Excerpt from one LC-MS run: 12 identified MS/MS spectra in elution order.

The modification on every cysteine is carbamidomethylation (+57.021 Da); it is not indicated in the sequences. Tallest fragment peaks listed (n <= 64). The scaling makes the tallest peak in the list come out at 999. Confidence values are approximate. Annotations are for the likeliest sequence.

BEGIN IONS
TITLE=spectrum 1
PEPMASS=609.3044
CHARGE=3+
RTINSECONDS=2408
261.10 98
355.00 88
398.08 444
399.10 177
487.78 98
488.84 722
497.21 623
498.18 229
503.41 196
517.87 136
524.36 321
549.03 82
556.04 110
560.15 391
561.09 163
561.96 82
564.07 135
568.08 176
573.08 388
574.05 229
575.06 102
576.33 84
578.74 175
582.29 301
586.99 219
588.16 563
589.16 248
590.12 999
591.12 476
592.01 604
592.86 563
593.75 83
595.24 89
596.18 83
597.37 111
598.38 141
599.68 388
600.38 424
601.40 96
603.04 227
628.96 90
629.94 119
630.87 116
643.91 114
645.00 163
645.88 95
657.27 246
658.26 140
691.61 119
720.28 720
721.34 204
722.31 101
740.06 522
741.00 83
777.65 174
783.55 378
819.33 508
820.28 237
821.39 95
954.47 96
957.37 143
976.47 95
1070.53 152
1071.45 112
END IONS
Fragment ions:
261.10,b2
398.08,b7++
524.36,b10-H2O++
573.08,y10++
582.29,b5
691.61,y12++
740.06,y13++
783.55,y14++
Assignment: M[+15.9949]LSPHVLGVDHYNTAR [good, 95%]
Mods: oxidation on M1
Backbone bonds with an ion: 6 of 15

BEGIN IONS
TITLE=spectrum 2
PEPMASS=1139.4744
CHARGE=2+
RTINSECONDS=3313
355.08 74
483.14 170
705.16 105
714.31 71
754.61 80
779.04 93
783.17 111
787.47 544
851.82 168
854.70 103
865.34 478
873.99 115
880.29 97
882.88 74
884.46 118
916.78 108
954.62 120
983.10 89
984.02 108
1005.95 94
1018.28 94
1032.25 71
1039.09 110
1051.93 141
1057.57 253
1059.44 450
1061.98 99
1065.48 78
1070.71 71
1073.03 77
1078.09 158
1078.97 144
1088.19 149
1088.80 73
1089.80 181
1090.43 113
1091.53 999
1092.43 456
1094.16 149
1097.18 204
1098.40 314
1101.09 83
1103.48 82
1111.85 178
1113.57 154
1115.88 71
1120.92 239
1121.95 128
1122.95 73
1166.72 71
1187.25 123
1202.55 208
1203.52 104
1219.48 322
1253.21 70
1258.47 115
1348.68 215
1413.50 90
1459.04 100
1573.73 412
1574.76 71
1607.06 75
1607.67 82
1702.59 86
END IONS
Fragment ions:
705.16,b6
787.47,y13++
851.82,y14++
865.34,y7
1059.44,b9
1091.53,y9
1092.43,y9 isotope
1187.25,b10
1202.55,y10-NH3
1203.52,y10-NH3 isotope
1219.48,y10
1348.68,y11
1413.50,b12
1573.73,y13
1574.76,y13 isotope
1607.67,b14-H2O
1702.59,y14
Assignment: [-17.0265]-QDGEYEPQEQPEPDTDYVR [good, 90%]
Mods: cyclisation to pyroglutamate on the N-terminus
Backbone bonds with an ion: 6 of 18

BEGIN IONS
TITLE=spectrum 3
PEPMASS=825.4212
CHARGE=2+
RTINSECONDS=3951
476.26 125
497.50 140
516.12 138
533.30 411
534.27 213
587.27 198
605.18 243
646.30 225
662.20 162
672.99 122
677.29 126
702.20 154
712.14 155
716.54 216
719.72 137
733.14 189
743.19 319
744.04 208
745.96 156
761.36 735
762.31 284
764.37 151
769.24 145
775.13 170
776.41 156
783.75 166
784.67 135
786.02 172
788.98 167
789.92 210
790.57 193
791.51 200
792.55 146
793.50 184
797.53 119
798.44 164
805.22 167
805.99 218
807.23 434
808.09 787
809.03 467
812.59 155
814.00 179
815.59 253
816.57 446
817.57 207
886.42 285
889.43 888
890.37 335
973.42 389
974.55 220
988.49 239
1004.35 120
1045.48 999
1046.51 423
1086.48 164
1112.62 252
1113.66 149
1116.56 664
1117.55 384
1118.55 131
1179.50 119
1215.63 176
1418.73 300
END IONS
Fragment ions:
476.26,y4
516.12,b5-H2O
533.30,y5
534.27,b5
587.27,b6-H2O
605.18,b6
646.30,y6
662.20,b7
672.99,y13++
716.54,y14++
761.36,y7 or b8
816.57,precursor-H2O++
889.43,y8
890.37,y8 isotope
988.49,y9
1004.35,b10
1045.48,y10
1046.51,y10 isotope
1116.56,y11
1215.63,y12
1418.73,b14
Assignment: FASEVAGVQDLGMLGR [firm, 99%]
Mods: none
Backbone bonds with an ion: 11 of 15

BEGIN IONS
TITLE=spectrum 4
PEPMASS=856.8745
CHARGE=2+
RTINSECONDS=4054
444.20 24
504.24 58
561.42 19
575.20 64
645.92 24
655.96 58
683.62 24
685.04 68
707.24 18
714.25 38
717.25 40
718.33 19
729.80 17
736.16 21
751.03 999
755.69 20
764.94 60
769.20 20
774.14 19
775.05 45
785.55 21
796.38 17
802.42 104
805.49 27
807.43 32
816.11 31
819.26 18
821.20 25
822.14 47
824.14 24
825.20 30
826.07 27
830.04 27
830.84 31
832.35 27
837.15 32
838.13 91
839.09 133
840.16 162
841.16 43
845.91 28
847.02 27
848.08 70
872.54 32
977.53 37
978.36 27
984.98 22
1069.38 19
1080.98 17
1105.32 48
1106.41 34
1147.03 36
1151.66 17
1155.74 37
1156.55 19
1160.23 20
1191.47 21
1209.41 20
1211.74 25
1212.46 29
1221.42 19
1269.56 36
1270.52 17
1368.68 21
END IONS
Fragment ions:
504.24,y4
575.20,y5
717.25,y7
736.16,b6
832.35,b7-NH3
977.53,y9
1191.47,b11-H2O
1209.41,b11
1368.68,y12
Assignment: TENFDELM[+15.9949]AAAAEER [good, 90%]
Mods: oxidation on M8
Backbone bonds with an ion: 5 of 14

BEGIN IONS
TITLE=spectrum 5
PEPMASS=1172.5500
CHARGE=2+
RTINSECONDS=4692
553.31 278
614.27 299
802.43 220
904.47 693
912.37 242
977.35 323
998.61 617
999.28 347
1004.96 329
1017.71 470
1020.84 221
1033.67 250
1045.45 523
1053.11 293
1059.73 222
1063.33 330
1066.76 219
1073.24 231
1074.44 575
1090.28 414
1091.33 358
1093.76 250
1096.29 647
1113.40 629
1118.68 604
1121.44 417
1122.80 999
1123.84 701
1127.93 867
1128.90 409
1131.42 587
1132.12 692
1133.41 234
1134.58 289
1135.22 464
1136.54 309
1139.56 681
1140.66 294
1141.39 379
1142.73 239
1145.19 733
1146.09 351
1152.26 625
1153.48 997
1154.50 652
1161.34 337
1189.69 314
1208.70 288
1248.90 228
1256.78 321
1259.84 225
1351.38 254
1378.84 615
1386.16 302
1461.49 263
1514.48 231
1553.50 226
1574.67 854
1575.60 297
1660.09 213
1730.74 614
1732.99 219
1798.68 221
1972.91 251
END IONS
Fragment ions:
614.27,b5
904.47,y7
1074.44,y9
1141.39,b10
1461.49,y12
1574.67,y13
1575.60,y13 isotope
1730.74,y15
1972.91,y17
Assignment: GWQEIGVIEEEGLLDEEDQR [good, 90%]
Mods: none
Backbone bonds with an ion: 7 of 19

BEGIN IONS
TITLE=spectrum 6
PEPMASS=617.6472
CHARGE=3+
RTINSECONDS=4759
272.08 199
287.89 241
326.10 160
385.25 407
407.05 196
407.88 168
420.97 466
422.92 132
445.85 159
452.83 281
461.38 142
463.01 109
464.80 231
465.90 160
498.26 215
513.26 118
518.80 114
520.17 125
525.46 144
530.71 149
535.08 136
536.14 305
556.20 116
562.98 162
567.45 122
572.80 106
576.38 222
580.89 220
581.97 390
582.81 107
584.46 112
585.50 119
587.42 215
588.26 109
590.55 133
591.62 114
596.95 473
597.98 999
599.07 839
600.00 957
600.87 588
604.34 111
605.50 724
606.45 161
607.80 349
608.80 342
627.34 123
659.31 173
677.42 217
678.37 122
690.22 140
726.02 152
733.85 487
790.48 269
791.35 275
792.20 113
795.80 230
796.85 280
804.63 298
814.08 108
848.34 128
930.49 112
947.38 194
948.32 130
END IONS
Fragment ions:
272.08,y2
385.25,y3
498.26,y4
530.71,y9++
587.42,y10++
627.34,y5
677.42,b13++
733.85,b14++
790.48,b15++
791.35,b8
792.20,b8 isotope
804.63,y14++
848.34,b9
947.38,b10
948.32,b10 isotope
Assignment: AGDFDTALGVYNEIIPR [good, 90%]
Mods: none
Backbone bonds with an ion: 9 of 16

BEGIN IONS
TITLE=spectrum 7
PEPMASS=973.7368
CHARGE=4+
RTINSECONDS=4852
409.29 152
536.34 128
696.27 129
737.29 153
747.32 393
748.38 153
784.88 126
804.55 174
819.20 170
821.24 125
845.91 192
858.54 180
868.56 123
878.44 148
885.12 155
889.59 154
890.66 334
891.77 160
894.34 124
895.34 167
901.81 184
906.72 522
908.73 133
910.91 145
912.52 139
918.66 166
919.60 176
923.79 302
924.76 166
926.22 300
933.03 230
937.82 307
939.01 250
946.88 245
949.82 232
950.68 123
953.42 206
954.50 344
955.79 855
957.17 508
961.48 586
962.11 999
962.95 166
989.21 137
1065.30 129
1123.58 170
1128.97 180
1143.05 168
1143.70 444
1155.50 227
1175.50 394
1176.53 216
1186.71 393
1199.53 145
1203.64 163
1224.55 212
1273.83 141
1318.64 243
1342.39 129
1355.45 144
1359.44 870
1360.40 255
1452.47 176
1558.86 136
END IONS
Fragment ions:
409.29,y3
536.34,b6
819.20,b9
878.44,y8
890.66,b10
891.77,b10 isotope
989.21,y18++ or b11
1143.05,y21++
1175.50,b13
1176.53,b13 isotope
1186.71,y22++
1203.64,y11
1318.64,y12
1359.44,y25++
1452.47,y27++
Assignment: QAPAPAPSVAVDAPTFSPNPESSNIQDPEVDALAVYVK [good, 90%]
Mods: none
Backbone bonds with an ion: 11 of 37

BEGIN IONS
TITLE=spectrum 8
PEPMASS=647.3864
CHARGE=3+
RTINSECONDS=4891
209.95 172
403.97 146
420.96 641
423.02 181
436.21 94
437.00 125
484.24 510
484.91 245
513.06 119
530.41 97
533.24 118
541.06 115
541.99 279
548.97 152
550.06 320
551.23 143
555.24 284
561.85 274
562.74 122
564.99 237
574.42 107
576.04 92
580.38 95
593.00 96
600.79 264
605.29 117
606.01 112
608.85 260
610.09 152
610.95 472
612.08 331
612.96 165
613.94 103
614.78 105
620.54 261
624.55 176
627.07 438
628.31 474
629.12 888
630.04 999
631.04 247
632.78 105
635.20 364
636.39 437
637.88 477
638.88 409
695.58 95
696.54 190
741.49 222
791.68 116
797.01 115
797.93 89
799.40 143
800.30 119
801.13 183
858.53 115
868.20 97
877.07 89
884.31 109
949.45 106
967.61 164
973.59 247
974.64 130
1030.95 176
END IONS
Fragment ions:
484.24,y9++
541.99,y10++
628.31,y6
695.58,y13++
741.49,y7
801.13,y15++
858.53,b8
967.61,y9
973.59,b9
974.64,b9 isotope
Assignment: ILLPNPPIDPELPAISIK [good, 90%]
Mods: none
Backbone bonds with an ion: 6 of 17

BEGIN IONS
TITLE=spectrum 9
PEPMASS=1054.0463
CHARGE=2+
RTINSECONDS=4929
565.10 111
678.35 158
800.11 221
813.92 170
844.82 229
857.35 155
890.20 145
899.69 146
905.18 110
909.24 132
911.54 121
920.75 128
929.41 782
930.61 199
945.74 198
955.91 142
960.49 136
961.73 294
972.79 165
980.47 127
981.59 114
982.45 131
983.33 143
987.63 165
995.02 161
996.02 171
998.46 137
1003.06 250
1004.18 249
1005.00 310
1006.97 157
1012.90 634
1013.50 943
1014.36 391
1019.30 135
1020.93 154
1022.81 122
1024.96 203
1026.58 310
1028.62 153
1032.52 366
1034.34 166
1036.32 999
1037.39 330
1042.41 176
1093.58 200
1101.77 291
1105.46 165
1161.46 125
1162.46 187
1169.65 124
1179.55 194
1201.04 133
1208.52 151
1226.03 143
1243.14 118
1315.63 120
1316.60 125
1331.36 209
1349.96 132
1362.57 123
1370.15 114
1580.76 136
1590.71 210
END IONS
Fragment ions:
565.10,y4
678.35,y5
899.69,b8
980.47,y8
1093.58,y9
1208.52,y10
1580.76,y13
Assignment: LQDGIQLMDISSQILYNR [good, 90%]
Mods: none
Backbone bonds with an ion: 6 of 17

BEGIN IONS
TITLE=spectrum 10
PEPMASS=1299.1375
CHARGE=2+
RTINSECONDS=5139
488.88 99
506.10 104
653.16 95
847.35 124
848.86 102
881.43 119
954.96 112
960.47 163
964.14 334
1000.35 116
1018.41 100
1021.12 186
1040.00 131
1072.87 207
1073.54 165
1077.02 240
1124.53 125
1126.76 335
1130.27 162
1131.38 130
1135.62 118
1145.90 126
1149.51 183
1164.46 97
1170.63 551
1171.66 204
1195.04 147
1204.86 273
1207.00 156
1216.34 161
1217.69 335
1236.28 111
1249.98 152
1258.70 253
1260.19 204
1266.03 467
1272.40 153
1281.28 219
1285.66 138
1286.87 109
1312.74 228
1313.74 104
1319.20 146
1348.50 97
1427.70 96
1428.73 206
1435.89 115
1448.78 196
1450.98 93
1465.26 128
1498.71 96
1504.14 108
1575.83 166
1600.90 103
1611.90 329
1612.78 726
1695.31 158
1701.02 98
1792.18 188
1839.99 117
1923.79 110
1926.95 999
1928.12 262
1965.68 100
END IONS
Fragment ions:
653.16,b6-H2O
847.35,y8
960.47,y9
964.14,y17++
1073.54,y10
1126.76,y20++
1149.51,b10
1170.63,y11
1171.66,y11 isotope
1285.66,y12
1427.70,b12
1448.78,y13
1611.90,y14
1926.95,y17
1928.12,y17 isotope
Assignment: TEDPDLPAFYYDPLINPITSTSK [good, 90%]
Mods: none
Backbone bonds with an ion: 9 of 22

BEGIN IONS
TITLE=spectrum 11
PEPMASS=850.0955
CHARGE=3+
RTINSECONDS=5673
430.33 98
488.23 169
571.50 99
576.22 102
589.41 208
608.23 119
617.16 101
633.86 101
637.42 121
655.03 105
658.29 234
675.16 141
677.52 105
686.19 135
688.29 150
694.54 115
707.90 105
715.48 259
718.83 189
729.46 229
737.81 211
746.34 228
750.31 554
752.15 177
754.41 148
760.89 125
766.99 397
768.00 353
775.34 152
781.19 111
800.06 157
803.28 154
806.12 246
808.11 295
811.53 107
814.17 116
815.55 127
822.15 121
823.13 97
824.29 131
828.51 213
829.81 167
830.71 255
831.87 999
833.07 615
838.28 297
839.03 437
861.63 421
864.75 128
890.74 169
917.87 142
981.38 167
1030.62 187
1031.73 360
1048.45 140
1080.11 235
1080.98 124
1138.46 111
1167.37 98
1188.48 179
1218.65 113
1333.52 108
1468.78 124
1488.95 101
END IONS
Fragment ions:
488.23,y4
715.48,y7
750.31,b7
811.53,b16++ or y8-NH3
828.51,y8
864.75,y17++
981.38,b20++
1048.45,b11
1333.52,b14
Assignment: ITDDFTGAGAVGEVCQVIGAVVDVR [good, 90%]
Mods: only the fixed ones
Backbone bonds with an ion: 8 of 24

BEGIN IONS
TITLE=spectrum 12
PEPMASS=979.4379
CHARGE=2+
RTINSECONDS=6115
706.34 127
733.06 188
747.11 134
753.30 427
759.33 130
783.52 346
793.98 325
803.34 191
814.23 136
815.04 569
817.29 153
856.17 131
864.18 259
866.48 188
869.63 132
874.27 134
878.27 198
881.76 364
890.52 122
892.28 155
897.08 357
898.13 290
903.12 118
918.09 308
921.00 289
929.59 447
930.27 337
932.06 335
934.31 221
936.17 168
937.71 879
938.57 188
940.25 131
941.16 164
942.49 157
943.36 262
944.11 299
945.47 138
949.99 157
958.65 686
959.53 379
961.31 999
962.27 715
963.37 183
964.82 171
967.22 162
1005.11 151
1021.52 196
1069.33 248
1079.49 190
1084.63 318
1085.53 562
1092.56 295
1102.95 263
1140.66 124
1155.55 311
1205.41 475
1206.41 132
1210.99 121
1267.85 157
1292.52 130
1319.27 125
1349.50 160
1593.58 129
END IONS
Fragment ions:
753.30,y6
803.34,b7
866.48,y7
874.27,b8
937.71,y8
938.57,y8 isotope
944.11,y16++
1021.52,b9
1084.63,y9
1092.56,b10
1155.55,y10
1205.41,b11
1206.41,b11 isotope
1593.58,b14
Assignment: ADCLDDLAFAIMQEMSK [good, 90%]
Mods: only the fixed ones
Backbone bonds with an ion: 7 of 16

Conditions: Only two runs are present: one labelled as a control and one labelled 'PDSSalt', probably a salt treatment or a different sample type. Proteolysis: trypsin. Peptide fragmentation: CID. Fragment m/z values are accurate only to about 0.5.